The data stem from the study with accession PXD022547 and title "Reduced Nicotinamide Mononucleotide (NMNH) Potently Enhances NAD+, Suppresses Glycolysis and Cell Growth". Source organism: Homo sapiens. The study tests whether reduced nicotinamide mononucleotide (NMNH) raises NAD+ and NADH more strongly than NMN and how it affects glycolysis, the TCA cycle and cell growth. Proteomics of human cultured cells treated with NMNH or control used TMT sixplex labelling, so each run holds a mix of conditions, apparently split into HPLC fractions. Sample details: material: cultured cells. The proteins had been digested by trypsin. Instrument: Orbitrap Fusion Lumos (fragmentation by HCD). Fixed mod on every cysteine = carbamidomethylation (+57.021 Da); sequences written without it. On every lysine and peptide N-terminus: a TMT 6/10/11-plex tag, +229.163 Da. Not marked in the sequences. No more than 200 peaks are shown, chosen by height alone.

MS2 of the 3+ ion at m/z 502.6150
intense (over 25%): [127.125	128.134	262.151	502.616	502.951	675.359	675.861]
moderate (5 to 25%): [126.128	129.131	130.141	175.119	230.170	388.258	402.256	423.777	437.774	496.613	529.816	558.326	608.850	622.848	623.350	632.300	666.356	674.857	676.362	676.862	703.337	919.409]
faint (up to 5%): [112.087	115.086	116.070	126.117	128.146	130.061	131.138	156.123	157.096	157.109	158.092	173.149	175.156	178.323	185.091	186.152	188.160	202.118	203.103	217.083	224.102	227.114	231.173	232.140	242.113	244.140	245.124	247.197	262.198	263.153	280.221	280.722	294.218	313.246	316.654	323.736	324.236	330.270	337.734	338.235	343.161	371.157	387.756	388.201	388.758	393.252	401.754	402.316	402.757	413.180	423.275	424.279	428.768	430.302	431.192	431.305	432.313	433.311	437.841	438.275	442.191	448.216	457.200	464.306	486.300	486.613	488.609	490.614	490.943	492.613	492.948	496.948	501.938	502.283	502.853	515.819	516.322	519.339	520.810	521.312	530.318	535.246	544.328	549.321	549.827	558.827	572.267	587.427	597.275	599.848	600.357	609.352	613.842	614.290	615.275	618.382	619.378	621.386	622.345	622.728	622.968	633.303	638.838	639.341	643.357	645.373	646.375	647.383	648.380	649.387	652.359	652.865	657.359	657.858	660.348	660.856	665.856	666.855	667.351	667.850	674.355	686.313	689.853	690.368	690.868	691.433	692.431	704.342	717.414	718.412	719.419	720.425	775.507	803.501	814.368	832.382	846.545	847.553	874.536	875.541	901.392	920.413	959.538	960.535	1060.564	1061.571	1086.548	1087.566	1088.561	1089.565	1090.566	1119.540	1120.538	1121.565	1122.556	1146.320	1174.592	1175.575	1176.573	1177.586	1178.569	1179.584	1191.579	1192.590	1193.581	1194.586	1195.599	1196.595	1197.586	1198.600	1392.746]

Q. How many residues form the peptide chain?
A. It contains 10 residues.

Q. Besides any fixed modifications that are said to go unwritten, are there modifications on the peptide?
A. Negative.

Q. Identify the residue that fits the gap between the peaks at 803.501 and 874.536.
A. Peak-to-peak difference 71.035; matches alanine (A), residue mass 71.037.

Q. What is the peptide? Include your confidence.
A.
1. KSEAPSGESR (99%)

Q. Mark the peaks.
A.
immonium R-NH3: 112.087
reporter ion: 126.117
reporter ion: 126.128
reporter ion: 127.125
reporter ion: 128.134
reporter ion: 129.131
reporter ion: 130.141
reporter ion: 131.138
internal-PS-CO: 157.096
y1-H2O: 157.109
y1-NH3: 158.092
y1: 175.119
internal-PS: 185.091
internal-SE: 217.083
internal-PSG-H2O: 224.102
intact tag: 230.170
intact tag isotope: 231.173
internal-PSG: 242.113
y2-H2O: 244.140
y2-NH3: 245.124
y2: 262.151
y2 isotope: 263.153
b1 2+: 294.218
y6 2+: 316.654
b2 2+: 337.734
b2 2+ isotope: 338.235
internal-PSGE: 371.157
b3-H2O 2+: 393.252
b3 2+: 402.256
b3 2+ isotope: 402.757
b4-H2O 2+: 428.768
y4-NH3: 431.192
b4 2+: 437.774
b4 2+ isotope: 438.275
y4: 448.216
b5 2+: 486.300
prec-H2O 3+: 496.613
prec-H2O 3+ isotope: 496.948
prec 3+: 502.616
prec 3+ isotope: 502.951
b6-H2O 2+: 520.810
b6-H2O 2+ isotope: 521.312
b6 2+: 529.816
b6 2+ isotope: 530.318
y5: 535.246
b7-H2O 2+: 549.321
b7-H2O 2+ isotope: 549.827
b7 2+: 558.326
b7 2+ isotope: 558.827
b1: 587.427
b8-H2O 2+: 613.842
y6-H2O: 614.290
y6-NH3: 615.275
b8 2+: 622.848
b8 2+ isotope: 623.350
y6: 632.300
y6 isotope: 633.303
b9-H2O 2+: 657.359
b9-H2O 2+ isotope: 657.858
y7-NH3: 686.313
y7: 703.337
y7 isotope: 704.342
a3: 775.507
b3: 803.501
y8-H2O: 814.368
y8: 832.382
a4: 846.545
a4 isotope: 847.553
b4: 874.536
b4 isotope: 875.541
y9-H2O: 901.392
y9: 919.409
y9 isotope: 920.413

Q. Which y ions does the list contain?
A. y1, y2, y4, y5, y6, y7, y8 and y9.

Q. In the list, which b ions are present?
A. b1, b2, b3, b4, b5, b6, b7 and b8.